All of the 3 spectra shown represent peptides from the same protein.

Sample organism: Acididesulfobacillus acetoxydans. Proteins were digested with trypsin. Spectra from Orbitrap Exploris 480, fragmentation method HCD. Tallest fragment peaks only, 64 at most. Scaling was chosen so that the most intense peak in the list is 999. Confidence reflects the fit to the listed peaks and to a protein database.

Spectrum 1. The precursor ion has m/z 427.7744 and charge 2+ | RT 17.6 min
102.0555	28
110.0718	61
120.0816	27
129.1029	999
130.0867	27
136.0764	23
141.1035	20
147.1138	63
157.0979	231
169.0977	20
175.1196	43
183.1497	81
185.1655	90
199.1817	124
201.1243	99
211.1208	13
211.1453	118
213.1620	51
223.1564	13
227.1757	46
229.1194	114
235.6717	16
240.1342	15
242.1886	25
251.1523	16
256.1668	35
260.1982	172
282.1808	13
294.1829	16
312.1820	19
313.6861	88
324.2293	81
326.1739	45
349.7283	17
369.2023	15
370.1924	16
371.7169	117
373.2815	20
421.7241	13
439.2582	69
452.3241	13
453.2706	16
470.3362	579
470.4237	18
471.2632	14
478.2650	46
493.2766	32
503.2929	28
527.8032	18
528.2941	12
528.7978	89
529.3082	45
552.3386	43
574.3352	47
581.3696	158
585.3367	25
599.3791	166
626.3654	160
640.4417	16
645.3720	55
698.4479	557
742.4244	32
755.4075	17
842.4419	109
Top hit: GVVEPILK
Match probability: 99%
Next best: none found
Interpreted peaks: imm(E) (102.0555) | a(2) (129.1029) | y(1)-NH3 (130.0867) | y(1) (147.1138) | b(2) (157.0979) | int PI-CO (183.1497) | int VE-CO (201.1243) | int PI (211.1453) | int VE (229.1194) | y(4) 2+ (235.6717) | y(2)-H2O (242.1886) | b(3) (256.1668) | y(2) (260.1982) | int PIL (324.2293) | int VEP (326.1739) | y(6) 2+ (349.7283) | y(3) (373.2815) | int VEPI (439.2582) | y(4)-H2O (452.3241) | int EPIL (453.2706) | y(4) (470.3362) | y(5)-H2O (581.3696) | y(5) (599.3791) | y(6) (698.4479)
Likely interfering peptide: LLVLSEPPKER, 3+, precursor 427.59. Ions: y(1) (175.1196) | b(2) (227.1757) | y(4) (529.3082) | y(5) (626.3654) | y(6) (755.4075) | y(7) (842.4419)

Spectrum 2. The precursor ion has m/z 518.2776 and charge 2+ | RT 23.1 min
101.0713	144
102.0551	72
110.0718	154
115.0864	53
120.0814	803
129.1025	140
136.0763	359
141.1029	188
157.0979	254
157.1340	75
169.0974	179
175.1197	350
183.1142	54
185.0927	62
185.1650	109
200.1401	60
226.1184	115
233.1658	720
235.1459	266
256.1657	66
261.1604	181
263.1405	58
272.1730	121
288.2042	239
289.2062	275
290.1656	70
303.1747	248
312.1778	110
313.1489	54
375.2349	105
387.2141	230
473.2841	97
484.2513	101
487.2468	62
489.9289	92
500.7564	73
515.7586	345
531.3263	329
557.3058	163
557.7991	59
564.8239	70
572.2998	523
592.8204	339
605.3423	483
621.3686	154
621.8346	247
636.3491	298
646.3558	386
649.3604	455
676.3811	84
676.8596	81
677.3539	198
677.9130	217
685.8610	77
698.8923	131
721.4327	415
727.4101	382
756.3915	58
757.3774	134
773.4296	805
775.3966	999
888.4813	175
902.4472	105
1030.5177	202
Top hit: FLEDGVSLR
Match probability: 99%
Next best: none found
Interpreted peaks: imm(E) (102.0551) | imm(F) (120.0814) | y(1) (175.1197) | a(2) (233.1658) | b(2) (261.1604) | y(2) (288.2042) | y(3) (375.2349) | y(5) (531.3263) | y(6) (646.3558) | y(7) (775.3966) | y(8) (888.4813)

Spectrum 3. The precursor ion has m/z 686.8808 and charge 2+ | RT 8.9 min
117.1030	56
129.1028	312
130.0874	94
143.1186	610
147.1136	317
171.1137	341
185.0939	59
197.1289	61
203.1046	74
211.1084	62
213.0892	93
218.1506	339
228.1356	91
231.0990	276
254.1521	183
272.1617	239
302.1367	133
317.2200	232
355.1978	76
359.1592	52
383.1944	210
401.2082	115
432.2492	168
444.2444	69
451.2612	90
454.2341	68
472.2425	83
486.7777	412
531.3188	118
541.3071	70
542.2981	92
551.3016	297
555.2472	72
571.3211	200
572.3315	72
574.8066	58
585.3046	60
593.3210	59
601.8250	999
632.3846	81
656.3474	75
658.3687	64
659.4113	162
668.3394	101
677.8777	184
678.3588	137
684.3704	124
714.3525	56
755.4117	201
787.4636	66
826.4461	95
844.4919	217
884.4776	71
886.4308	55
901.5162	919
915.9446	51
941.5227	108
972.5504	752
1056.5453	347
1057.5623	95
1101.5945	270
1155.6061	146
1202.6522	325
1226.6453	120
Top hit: GITEAGGQKVDVAK
Match probability: 99%
Next best: none found
Interpreted peaks: y(1)-H2O (129.1028) | y(1)-NH3 (130.0874) | a(2) (143.1186) | y(1) (147.1136) | b(2) (171.1137) | int TE-CO (203.1046) | int TE-H2O (213.0892) | y(2) (218.1506) | int TE (231.0990) | b(3)-H2O (254.1521) | b(3) (272.1617) | int TEA (302.1367) | y(3) (317.2200) | int TEAG (359.1592) | b(4)-H2O (383.1944) | b(4) (401.2082) | y(4) (432.2492) | a(5) (444.2444) | y(9) 2+ (451.2612) | b(5)-H2O (454.2341) | b(5) (472.2425) | y(10) 2+ (486.7777) | y(5) (531.3188) | y(11)-H2O 2+ (542.2981) | y(11) 2+ (551.3016) | y(12) 2+ (601.8250) | y(13) 2+ (658.3687) | y(6) (659.4113) | prec-H2O 2+ (677.8777) | prec-NH3 2+ (678.3588) | b(8) (714.3525) | y(7) (787.4636) | y(8) (844.4919) | y(9) (901.5162) | y(10) (972.5504) | b(11) (1056.5453) | y(11) (1101.5945) | b(12) (1155.6061) | y(12) (1202.6522) | b(13) (1226.6453)

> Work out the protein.
UDP-N-acetylmuramoylalanine--D-glutamate ligase (murD, A0A8S0X6Y9).

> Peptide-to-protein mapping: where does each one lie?
FLEDGVSLR (257-265), GVVEPILK (275-282), GITEAGGQKVDVAK (473-486).

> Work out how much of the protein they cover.
The peptides cover 31 of the 515 residues, i.e. 6%.